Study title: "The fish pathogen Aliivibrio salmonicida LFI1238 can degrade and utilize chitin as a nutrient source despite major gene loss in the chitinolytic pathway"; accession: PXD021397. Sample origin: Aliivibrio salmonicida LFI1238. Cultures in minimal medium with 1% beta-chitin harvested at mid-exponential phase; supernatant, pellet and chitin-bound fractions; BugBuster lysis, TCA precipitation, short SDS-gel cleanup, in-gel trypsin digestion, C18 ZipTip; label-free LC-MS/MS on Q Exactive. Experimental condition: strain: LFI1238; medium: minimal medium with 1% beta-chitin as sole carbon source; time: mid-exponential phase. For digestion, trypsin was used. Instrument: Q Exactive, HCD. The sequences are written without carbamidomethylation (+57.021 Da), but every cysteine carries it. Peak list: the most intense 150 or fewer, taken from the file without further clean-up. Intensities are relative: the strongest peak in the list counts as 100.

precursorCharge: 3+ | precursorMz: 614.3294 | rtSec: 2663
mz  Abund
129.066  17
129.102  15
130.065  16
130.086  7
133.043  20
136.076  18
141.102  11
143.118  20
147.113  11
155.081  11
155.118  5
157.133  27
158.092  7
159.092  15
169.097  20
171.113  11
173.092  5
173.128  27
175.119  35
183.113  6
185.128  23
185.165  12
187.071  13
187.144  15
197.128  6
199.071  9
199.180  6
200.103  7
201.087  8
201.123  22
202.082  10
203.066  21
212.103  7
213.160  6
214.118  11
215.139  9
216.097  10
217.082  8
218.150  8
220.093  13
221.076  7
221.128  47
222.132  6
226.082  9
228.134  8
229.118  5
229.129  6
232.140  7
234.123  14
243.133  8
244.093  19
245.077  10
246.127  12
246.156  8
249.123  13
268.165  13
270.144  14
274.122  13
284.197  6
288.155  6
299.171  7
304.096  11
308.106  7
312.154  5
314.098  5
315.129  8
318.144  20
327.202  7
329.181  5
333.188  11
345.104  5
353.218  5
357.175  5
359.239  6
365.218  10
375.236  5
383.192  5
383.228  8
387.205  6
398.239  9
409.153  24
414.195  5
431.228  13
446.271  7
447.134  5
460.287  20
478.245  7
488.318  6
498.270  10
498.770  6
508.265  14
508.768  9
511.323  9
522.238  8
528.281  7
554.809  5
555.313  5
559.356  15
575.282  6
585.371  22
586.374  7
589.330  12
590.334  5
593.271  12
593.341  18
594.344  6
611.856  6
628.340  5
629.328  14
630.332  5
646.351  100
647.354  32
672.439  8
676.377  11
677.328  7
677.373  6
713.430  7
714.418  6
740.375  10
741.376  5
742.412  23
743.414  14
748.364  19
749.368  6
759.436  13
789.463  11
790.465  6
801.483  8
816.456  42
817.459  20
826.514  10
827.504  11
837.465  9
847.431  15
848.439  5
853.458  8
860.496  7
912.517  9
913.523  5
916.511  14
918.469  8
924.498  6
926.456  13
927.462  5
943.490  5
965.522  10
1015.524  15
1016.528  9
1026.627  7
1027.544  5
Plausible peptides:
- AIVNLADGGDVGIGETLAR - 99%
Modifications: none | Monoisotopic mass: 1839.9690 Da | Intensity explained: 30% | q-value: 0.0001 | From protein: DNA-directed RNA polymerase subunit beta' (rpoC, B6ENR2) | Position in protein: 1105-1123 | Precursor neutral mass: 1839.966 Da | Order taken from the database: A1-I2, A6-D10
Peak annotations: 157.13 a2; 158.09 y1-17; 175.12 y1; 185.13 b2; 228.13 GIG internal; 229.13 y2-17; 244.09 ADG internal; 246.16 y2; 284.20 b3; 299.17 NLA internal; 327.20 IVN internal; 345.10 DGGD internal; 357.18 LADG internal; 359.24 y3; 398.24 b4; 414.20 NLAD internal; 460.29 y4; 511.32 b5; 589.33 y5; 590.33 y5 M+1; 628.34 y6-18; 629.33 y6-17; 630.33 y6-17 M+1; 646.35 y6; 647.35 y6 M+1; 742.41 y7-17; 743.41 y7-17 M+1; 759.44 y7; 816.46 y8; 817.46 y8 M+1; 926.46 b10; 927.46 b10 M+1
Probable second peptide in the scan: AGADGILTYFAK/2 at m/z 613.82, with 129.07 b2; 147.11 y1; 200.10 b3; 218.15 y2; 315.13 b4; 365.22 y3; 528.28 y4; 912.52 y8; 1027.54 y9